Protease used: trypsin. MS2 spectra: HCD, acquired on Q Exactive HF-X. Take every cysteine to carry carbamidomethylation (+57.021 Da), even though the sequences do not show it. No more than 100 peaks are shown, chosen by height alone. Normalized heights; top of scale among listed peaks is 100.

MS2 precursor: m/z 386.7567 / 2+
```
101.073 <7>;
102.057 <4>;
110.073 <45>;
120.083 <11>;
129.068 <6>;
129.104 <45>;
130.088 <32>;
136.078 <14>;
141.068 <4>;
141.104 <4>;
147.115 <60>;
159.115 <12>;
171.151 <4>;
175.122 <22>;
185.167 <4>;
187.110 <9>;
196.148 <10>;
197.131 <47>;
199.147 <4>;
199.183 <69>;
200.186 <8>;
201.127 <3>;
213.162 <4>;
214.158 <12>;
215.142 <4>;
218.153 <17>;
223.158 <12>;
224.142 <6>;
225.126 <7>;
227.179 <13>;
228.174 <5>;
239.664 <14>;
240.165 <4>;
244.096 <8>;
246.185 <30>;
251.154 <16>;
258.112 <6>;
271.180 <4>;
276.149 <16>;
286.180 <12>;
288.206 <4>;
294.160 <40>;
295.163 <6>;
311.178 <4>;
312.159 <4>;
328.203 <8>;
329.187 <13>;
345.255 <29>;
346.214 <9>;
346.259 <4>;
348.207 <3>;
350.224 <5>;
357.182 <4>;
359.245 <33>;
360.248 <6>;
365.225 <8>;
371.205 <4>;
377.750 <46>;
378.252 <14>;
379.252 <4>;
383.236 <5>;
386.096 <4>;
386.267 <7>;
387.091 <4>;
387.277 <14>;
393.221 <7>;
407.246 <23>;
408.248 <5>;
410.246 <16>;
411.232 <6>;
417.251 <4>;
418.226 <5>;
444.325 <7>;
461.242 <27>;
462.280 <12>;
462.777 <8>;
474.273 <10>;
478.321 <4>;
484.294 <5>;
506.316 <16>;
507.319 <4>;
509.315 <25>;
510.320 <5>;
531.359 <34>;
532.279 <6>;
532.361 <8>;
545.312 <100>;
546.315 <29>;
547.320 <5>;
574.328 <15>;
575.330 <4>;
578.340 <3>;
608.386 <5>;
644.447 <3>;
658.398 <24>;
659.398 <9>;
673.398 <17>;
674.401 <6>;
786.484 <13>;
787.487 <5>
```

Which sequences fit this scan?
  QLSVVVK (prob. 99%)

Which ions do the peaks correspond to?
y1 = 147.115; y2 = 246.185; y3 = 345.255; y4 = 444.325; y5 = 531.359; y6 = 644.447; b3 = 329.187; y1-H2O = 129.104; y1-NH3 = 130.088; y2-H2O = 228.174; b2-H2O = 224.142; b2-NH3 = 225.126; b3-H2O = 311.178; b3-NH3 = 312.159; b4-H2O = 410.246; b4-NH3 = 411.232; b5-H2O = 509.315; b6-H2O = 608.386; a1 = 101.073; a2 = 214.158; parent-H2O++ = 377.750; internal SVV = 286.180; y3 13C = 346.259; parent-H2O++ 13C = 378.252; b5-H2O 13C = 510.320; y5 13C = 532.361

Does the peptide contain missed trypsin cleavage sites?
It has none.

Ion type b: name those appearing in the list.
b3.